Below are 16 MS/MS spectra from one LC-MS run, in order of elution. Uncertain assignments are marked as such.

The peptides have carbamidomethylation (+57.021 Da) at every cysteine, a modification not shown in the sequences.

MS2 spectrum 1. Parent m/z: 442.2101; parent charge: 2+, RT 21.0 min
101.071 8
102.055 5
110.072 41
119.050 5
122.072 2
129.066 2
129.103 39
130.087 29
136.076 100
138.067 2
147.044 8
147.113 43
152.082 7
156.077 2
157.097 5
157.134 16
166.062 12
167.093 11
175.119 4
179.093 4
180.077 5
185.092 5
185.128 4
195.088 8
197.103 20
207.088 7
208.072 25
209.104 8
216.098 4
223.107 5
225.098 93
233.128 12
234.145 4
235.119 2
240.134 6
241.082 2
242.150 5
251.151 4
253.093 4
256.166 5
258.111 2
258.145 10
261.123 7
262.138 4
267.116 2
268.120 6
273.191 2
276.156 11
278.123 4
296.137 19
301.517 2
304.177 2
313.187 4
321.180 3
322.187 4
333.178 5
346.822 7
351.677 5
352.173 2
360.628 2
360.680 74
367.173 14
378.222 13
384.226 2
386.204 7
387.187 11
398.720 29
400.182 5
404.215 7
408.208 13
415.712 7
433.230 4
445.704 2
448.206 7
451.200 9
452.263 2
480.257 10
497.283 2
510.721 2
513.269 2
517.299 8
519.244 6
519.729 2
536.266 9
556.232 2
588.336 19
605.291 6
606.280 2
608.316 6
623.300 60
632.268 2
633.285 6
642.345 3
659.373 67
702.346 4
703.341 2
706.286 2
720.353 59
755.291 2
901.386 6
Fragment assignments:
147.113	y1 +K
234.145	y2 +S
321.180	y3 +S
408.208	y4 +S
536.266	y5 +Q
623.300	y6 +S
720.353	y7 +P
360.680	y7 2+
261.123	b2 +YP
129.103	y1-H2O
130.087	y1-NH3
519.244	y5-NH3
605.291	y6-H2O
702.346	y7-H2O
351.677	y7-H2O 2+
632.268	b6-H2O
233.128	a2
400.182	internal PSQS
101.071	imm(Q)
136.076	imm(Y)
Proposed peptide: YPSQSSSK, almost certain
Intensity explained: 42%
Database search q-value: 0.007
Neutral mass: 882.406 Da
Residues the ladder does not order: none

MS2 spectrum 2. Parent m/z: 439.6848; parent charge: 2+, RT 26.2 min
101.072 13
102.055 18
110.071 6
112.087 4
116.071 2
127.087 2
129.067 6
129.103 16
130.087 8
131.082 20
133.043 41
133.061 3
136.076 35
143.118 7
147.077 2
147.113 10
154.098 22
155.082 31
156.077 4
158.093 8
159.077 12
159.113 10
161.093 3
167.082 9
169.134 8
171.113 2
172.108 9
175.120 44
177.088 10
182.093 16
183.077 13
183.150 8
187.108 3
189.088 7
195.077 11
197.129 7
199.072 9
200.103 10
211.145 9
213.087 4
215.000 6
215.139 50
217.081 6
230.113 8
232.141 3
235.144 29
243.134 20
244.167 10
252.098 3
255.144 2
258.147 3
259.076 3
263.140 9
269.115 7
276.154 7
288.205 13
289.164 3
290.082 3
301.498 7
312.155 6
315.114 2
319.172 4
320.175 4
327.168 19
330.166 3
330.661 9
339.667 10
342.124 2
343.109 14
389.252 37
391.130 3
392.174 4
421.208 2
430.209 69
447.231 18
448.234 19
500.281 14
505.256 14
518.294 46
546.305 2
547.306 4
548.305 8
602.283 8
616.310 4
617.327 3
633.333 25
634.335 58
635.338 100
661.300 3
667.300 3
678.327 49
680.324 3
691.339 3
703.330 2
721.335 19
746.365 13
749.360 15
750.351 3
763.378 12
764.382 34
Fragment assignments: none made
Proposed peptide: none found
Neutral mass: 877.355 Da

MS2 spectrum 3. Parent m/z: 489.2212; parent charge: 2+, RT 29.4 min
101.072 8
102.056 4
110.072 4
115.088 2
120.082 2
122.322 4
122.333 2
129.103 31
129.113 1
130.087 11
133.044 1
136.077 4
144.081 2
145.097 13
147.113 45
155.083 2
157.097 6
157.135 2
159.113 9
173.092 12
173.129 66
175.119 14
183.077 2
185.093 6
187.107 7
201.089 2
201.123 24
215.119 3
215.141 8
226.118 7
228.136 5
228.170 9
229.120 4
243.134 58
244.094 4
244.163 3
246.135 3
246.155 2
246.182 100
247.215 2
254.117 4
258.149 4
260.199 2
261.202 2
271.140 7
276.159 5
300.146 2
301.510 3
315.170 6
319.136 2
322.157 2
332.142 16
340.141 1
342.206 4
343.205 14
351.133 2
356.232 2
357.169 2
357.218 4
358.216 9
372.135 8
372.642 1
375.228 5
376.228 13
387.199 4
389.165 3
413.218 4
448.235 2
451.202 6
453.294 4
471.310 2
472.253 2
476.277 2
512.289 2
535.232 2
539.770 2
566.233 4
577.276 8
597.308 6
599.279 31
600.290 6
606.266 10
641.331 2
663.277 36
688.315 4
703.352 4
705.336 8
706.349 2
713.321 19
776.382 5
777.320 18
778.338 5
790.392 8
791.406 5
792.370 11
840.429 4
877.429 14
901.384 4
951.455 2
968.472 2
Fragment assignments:
175.119	y1 +R
322.157	y2 +M(ox)
451.202	y3 +E
566.233	y4 +D
663.277	y5 +P
332.142	y5 2+
777.320	y6 +N
389.165	y6 2+
201.123	b2 +SL
315.170	b3 +N
387.199	y3-CH4SO
599.279	y5-CH4SO
300.146	y5-CH4SO 2+
713.321	y6-CH4SO
173.129	a2
102.056	imm(E)
129.113	imm(R)
Proposed peptide: SLNPDEM(ox)R, more likely than not
Neutral mass: 976.428 Da

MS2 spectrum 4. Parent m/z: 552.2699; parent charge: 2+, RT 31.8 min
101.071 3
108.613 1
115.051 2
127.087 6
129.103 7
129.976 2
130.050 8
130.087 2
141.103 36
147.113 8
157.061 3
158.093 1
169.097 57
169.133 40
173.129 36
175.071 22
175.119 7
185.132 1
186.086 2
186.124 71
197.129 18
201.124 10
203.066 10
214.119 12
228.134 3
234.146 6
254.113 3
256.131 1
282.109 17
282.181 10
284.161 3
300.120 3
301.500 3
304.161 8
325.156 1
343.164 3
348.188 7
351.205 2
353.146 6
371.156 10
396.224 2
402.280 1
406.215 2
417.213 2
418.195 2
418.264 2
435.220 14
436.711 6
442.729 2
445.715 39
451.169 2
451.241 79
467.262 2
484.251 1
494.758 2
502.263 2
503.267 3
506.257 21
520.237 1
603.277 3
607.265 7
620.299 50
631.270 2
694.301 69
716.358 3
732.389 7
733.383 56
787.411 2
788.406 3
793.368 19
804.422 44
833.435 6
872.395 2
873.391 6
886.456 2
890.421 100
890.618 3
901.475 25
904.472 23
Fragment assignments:
147.113	y1 +K
234.146	y2 +S
348.188	y3 +N
435.220	y4 +S
506.257	y5 +A
620.299	y6 +N
733.383	y7 +L
804.422	y8 +A
901.475	y9 +P
451.241	y9 2+
494.758	y10 2+ +S
203.066	b2 +DS
300.120	b3 +P
371.156	b4 +A
129.103	y1-H2O
130.087	y1-NH3
417.213	y4-H2O
418.195	y4-NH3
603.277	y6-NH3
716.358	y7-NH3
442.729	y9-NH3 2+
282.109	b3-H2O
353.146	b4-H2O
175.071	a2
343.164	a4
256.131	internal SPA
282.181	internal PAL
396.224	internal PALN
467.262	internal PALNA
Proposed peptide: DSPALNASNSK, almost certain
Intensity explained: 39%
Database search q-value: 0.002
Neutral mass: 1102.525 Da
Residues the ladder does not order: none

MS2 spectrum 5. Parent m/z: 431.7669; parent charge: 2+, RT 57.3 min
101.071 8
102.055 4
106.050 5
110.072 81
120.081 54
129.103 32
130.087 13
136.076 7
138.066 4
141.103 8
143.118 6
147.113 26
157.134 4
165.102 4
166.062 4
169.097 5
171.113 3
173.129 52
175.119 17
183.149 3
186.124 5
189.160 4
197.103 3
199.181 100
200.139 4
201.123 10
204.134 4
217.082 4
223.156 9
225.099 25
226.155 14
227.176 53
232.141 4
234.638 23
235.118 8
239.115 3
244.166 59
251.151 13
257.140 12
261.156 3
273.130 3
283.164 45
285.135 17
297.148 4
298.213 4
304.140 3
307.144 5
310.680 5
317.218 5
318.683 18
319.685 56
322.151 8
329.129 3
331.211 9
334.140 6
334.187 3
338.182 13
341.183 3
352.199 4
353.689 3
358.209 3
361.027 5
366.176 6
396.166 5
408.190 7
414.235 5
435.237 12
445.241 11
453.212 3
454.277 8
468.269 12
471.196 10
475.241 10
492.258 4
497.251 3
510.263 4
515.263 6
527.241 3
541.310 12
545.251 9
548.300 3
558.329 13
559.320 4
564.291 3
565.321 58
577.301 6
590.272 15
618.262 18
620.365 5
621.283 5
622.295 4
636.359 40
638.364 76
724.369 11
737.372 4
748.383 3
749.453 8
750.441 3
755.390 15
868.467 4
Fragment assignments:
175.119	y1 +R
232.141	y2 +G
331.211	y3 +V
468.269	y4 +H
234.638	y4 2+
565.321	y5 +P
283.164	y5 2+
636.359	y6 +A
318.683	y6 2+
227.176	b2 +LL
298.213	b3 +A
548.300	y5-NH3
199.181	a2
334.187	internal PHV
110.072	imm(H)
Proposed peptide: LLAPHVGR, highly likely
Intensity explained: 35%
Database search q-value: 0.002
Neutral mass: 861.519 Da
Residues the ladder does not order: none

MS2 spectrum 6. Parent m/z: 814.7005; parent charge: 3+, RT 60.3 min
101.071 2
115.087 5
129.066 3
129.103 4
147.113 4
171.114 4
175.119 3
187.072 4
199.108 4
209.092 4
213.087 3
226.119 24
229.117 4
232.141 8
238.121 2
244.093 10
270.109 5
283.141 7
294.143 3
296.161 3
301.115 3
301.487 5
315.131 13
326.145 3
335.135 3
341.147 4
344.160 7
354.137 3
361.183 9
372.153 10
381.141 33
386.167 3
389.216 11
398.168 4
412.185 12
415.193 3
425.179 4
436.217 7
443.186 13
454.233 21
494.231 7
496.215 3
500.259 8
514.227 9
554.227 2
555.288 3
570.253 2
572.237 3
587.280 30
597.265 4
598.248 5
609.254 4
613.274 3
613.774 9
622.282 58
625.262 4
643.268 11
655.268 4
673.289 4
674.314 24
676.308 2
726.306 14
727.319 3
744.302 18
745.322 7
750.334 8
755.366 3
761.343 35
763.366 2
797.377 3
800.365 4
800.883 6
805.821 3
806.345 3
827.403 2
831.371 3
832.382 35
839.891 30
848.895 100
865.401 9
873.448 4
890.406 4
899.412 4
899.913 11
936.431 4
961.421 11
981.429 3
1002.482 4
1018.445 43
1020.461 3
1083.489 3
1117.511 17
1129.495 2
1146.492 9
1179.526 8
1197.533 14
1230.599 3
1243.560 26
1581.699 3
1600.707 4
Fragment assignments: none made
Proposed peptide: unassigned
Neutral mass: 2441.080 Da

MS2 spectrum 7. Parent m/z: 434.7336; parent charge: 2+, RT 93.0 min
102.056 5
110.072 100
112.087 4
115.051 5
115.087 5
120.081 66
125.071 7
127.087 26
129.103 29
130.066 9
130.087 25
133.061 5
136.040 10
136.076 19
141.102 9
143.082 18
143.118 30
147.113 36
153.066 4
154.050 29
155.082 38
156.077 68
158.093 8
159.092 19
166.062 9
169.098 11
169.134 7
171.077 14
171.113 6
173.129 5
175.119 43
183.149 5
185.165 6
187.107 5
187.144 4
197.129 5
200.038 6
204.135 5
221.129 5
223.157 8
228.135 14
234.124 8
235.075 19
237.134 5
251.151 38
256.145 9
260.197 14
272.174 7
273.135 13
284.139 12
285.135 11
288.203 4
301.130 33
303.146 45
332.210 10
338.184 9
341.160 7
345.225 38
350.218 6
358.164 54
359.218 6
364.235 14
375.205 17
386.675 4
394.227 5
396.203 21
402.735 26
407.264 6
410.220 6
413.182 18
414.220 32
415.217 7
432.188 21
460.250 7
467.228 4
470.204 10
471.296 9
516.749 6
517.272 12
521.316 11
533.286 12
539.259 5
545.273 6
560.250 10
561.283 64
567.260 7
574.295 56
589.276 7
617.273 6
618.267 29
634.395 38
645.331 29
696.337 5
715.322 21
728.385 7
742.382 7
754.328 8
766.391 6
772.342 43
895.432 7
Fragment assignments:
147.113	y1 +K
260.197	y2 +L
407.264	y3 +F
521.316	y4 +N
634.395	y5 +L
235.075	b2 +SM(ox)
129.103	y1-H2O
130.087	y1-NH3
171.077	b2-CH4SO
545.273	b5-CH4SO
402.735	parent-CH4SO 2+
120.081	imm(F)
Proposed peptide: SM(ox)LNFLK, more likely than not
Neutral mass: 867.453 Da

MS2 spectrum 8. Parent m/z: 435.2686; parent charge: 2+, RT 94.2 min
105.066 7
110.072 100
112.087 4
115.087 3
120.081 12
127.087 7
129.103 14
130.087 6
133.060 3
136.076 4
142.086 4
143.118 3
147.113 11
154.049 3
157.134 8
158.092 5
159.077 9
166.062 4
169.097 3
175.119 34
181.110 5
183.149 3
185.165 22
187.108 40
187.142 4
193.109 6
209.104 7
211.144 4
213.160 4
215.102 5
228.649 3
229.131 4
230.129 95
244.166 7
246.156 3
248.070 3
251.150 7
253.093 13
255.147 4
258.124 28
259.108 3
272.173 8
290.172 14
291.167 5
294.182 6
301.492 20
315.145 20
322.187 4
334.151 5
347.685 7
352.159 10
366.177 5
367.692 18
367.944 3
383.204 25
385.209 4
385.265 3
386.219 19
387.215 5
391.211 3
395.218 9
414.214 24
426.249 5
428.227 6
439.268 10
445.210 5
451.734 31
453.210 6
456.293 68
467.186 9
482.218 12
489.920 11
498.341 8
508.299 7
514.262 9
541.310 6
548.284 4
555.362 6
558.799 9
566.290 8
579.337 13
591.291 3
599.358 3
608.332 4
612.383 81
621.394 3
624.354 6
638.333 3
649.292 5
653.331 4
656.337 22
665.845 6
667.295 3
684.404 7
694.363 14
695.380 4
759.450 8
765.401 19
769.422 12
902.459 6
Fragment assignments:
175.119	y1 +R
246.156	y2 +A
456.293	y4 +PL
228.649	y4 2+
158.092	y1-NH3
229.131	y2-NH3
439.268	y4-NH3
112.087	imm(R-NH3)
Proposed peptide: KERPLAR, about even
Neutral mass: 868.523 Da

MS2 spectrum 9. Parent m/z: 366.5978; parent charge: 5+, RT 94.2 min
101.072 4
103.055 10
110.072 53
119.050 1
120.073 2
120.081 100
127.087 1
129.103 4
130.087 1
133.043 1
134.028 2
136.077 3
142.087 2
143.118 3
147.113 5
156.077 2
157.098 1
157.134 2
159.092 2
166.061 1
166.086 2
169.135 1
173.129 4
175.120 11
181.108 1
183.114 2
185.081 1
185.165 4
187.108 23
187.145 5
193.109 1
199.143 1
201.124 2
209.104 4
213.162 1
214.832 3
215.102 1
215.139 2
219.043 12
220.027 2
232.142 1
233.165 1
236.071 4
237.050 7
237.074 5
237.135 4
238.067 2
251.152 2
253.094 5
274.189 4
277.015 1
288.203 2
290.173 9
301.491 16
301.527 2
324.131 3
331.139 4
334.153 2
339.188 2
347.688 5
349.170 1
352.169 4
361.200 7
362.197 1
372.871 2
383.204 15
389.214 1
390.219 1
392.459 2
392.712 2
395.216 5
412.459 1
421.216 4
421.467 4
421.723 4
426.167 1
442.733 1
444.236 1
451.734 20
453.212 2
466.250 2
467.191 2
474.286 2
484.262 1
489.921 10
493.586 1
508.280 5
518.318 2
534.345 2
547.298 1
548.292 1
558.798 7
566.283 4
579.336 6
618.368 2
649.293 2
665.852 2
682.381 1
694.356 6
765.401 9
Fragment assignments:
175.120	y1 +R
288.203	y2 +L
474.286	y3 +W
347.688	y5 2+ +YG
765.401	y6 +A
383.204	y6 2+
548.292	y14 3+
187.108	b2 +SV
136.077	imm(Y)
159.092	imm(W)
Proposed peptide: SVTIKISGDYAYGWLR, about even
Neutral mass: 1827.953 Da

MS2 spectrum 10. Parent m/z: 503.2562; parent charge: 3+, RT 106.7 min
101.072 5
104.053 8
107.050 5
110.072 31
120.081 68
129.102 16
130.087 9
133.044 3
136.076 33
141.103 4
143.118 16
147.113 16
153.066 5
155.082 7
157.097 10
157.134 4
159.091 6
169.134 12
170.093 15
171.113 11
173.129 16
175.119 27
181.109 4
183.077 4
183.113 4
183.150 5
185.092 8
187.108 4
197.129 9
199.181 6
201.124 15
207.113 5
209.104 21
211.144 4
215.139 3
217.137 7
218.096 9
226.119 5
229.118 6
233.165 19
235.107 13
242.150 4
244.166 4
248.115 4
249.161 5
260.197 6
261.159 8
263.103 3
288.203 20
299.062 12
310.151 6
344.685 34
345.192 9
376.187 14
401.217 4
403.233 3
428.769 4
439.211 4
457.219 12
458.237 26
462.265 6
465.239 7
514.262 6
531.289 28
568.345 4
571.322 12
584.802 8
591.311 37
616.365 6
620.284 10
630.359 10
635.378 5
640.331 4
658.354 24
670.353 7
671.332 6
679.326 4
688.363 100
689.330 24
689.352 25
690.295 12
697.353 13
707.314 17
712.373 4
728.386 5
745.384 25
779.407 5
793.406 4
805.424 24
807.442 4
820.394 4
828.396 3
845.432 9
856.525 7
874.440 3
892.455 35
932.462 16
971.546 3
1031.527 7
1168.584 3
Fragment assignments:
175.119	y1 +R
591.311	y5
688.363	y6 +P
344.685	y6 2+
209.104	b2 +HA
310.151	b3 +T
457.219	b4 +F
620.284	b5 +Y
707.314	b6 +S
820.394	b7 +L
670.353	y6-H2O
671.332	y6-NH3
439.211	b4-H2O
181.109	a2
110.072	imm(H)
120.081	imm(F)
136.076	imm(Y)
Proposed peptide: HATFYSLPSSIER, highly likely
Intensity explained: 35%
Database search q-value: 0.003
Neutral mass: 1506.747 Da
Residues the ladder does not order: H1-A2, S9-E12

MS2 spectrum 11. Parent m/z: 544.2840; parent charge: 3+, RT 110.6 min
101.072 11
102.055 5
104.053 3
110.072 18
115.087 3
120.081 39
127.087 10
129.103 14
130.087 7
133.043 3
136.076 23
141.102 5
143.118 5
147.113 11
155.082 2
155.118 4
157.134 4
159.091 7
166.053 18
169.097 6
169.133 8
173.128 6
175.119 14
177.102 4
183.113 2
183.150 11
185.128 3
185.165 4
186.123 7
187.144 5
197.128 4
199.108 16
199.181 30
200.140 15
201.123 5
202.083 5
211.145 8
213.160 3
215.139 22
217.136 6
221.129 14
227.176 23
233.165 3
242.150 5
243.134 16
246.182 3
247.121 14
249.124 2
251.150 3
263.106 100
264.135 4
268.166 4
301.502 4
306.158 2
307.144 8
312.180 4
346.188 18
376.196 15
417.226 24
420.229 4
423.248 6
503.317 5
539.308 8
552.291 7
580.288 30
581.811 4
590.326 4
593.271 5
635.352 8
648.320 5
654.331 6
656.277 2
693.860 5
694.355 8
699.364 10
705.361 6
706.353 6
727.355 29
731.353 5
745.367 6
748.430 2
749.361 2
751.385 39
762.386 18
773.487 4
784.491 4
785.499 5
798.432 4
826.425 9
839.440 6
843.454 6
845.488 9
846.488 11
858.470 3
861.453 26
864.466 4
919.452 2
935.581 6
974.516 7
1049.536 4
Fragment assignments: none made
Proposed peptide: unknown
Neutral mass: 1629.830 Da

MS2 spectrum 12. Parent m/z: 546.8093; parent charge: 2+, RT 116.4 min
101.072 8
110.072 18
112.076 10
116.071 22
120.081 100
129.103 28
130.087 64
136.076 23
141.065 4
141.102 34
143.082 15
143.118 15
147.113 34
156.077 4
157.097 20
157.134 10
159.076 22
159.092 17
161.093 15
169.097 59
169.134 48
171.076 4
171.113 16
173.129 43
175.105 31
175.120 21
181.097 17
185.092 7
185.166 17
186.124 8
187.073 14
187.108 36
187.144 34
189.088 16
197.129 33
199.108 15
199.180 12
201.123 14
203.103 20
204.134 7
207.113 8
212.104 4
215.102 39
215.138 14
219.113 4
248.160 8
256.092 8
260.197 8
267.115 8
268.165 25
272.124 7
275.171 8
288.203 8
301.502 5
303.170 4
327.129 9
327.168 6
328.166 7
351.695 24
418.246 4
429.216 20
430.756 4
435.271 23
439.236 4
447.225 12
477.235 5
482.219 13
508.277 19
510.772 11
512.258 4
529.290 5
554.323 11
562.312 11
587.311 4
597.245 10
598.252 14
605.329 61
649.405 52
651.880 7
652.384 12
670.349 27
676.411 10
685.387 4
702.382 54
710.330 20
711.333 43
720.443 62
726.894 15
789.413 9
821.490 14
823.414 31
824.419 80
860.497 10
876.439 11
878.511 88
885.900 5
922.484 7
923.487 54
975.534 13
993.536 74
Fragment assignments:
175.120	y1 +R
288.203	y2 +L
435.271	y3 +F
649.405	y5 +TL
720.443	y6 +A
821.490	y7 +T
878.511	y8 +G
993.536	y9 +D
215.102	b2 +VD
272.124	b3 +G
418.246	y3-NH3
860.497	y8-H2O
430.756	y8-H2O 2+
975.534	y9-H2O
187.108	a2
120.081	imm(F)
Proposed peptide: VDGTATLFLR, highly likely
Intensity explained: 27%
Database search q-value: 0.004
Neutral mass: 1091.604 Da
Residues the ladder does not order: T6-L7
Another precursor seems to contribute: APVIIDCFR/2 at m/z 545.79, with b2 169.097, b3 268.165, y3 482.219, y4 597.245, y5 710.330, y6 823.414, y7 922.484

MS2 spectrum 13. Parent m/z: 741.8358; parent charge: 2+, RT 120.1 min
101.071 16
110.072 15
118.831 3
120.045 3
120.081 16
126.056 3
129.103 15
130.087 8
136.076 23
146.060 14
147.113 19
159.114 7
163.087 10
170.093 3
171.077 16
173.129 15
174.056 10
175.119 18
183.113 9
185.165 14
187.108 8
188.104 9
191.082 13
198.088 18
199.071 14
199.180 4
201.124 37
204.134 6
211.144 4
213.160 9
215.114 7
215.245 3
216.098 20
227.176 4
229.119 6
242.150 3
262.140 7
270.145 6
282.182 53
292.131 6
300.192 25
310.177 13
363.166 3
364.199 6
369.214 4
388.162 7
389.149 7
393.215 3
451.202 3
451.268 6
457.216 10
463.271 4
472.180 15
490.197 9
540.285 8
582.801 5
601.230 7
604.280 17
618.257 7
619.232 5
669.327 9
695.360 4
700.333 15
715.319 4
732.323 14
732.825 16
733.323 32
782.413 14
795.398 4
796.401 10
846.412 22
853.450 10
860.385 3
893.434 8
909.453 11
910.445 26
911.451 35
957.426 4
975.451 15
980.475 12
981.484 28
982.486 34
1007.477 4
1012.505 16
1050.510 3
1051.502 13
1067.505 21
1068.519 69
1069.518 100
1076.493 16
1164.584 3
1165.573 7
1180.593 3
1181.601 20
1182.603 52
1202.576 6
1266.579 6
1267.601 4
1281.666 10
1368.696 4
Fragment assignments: none made
Proposed peptide: unidentified
Neutral mass: 1481.657 Da
Some peaks fit a peptide that may have been co-isolated: LSVLSANTNEYLR/2 at m/z 740.39, with y1 175.119, b2 201.124, b3 300.192, y3 451.268, y6 795.398, y8 980.475, y9 1067.505, y10 1180.593

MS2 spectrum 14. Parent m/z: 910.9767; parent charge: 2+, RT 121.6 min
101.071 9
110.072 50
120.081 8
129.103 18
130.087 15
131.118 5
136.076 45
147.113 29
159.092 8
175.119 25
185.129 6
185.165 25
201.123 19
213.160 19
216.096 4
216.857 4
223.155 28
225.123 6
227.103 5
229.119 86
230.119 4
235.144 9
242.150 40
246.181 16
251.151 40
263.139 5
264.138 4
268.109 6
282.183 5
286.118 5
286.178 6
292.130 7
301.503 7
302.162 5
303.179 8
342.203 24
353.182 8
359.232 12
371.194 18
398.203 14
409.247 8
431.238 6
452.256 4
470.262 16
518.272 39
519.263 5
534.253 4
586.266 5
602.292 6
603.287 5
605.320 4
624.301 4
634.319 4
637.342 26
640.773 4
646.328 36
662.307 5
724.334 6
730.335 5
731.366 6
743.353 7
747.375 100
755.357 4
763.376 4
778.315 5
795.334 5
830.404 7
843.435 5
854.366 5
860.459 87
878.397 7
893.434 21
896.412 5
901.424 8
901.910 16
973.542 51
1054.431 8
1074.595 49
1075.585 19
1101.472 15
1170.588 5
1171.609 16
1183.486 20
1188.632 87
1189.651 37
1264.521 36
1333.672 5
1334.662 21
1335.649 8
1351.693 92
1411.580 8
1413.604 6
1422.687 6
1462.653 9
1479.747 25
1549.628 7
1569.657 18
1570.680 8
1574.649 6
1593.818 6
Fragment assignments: none made
Proposed peptide: none found
Neutral mass: 1819.939 Da

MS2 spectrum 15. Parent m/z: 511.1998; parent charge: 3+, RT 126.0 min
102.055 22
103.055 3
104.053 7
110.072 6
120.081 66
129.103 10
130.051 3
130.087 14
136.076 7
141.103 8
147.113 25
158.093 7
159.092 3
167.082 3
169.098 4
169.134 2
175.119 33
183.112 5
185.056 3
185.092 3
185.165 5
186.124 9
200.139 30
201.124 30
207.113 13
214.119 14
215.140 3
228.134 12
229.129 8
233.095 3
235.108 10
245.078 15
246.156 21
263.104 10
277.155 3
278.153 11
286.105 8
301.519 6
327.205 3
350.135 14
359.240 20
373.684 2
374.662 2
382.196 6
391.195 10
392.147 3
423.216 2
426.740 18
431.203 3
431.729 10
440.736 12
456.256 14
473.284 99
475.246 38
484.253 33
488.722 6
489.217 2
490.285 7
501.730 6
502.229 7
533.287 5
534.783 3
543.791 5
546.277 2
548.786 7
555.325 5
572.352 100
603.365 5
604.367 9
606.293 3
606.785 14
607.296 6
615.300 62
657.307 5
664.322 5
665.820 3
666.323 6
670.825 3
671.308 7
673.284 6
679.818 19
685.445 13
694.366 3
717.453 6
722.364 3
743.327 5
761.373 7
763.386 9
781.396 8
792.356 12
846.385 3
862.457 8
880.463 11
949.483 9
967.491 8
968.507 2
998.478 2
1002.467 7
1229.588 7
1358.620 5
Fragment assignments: none made
Proposed peptide: unassigned
Neutral mass: 1530.578 Da

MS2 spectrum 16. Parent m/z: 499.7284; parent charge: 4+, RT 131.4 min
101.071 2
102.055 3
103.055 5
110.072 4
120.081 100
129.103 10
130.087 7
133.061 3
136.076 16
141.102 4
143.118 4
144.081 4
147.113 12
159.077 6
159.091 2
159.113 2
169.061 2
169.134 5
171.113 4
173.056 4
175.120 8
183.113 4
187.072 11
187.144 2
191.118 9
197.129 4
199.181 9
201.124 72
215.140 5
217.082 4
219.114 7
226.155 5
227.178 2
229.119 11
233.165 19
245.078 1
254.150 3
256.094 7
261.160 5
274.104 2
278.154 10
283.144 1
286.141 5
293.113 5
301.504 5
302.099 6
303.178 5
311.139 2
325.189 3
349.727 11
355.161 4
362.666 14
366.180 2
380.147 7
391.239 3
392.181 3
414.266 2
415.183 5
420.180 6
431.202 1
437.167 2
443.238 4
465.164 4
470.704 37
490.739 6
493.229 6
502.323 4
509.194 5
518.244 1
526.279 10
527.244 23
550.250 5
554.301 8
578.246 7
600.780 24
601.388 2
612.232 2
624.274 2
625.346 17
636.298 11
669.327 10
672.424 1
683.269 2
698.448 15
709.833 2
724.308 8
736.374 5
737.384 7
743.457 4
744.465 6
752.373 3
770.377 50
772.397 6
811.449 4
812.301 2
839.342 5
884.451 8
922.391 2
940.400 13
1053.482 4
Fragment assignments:
147.113	y1 +K
278.154	y2 +M
362.666	y6 2+
940.400	y8 +ES
470.704	y8 2+
1053.482	y9 +I
527.244	y9 2+
229.119	b2 +DL
286.141	b3 +G
129.103	y1-H2O
130.087	y1-NH3
922.391	y8-H2O
518.244	y9-H2O 2+
201.124	a2
102.055	imm(E)
159.091	imm(W)
Proposed peptide: DLGREAWDIESSPMMMK, more likely than not
Neutral mass: 1994.884 Da

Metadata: A survey of the proteomes of about 100 taxonomically diverse organisms from all kingdoms of life (bacteria, archaea, protists, fungi, plants, animals), measured with one standardized workflow using a microstructured chromatography column. Eukaryotic digests were split into 8 high-pH reversed-phase fractions, while prokaryotes were measured as single runs. The data are used to compare proteome composition across species and to train peptide property prediction. Experimental condition: organism: Gallus gallus; fraction: high-pH fraction 7. Protein cleavage by trypsin. Setup: Q Exactive, HCD.